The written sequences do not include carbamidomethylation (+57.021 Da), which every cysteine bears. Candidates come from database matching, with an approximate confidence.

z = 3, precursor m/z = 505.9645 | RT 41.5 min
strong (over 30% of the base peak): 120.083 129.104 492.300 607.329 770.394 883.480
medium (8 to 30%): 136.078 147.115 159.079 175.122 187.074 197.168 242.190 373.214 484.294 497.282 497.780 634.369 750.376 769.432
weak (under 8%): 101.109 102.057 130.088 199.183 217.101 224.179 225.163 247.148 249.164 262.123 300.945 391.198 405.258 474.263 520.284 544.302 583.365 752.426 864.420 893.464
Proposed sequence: DRVIVEGIN(deam)MIKK, leaning
Ions assigned:
m/z 129.104: y1-H2O
m/z 634.369: y5
m/z 769.432: b7
m/z 147.115: y1
m/z 484.294: b4
m/z 583.365: b5
m/z 130.088: y1-NH3
m/z 101.109: immonium K
m/z 102.057: immonium E

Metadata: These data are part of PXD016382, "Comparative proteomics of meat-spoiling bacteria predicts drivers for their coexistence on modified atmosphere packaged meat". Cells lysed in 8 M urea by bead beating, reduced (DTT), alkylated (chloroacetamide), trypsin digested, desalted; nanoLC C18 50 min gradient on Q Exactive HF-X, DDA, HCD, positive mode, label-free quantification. Conditions of this sample: material: bacterial cells; medium: meat simulation medium; time: exponential growth phase. Enzymatic digestion was performed using trypsin. How were the spectra acquired? On Q Exactive HF-X, using HCD.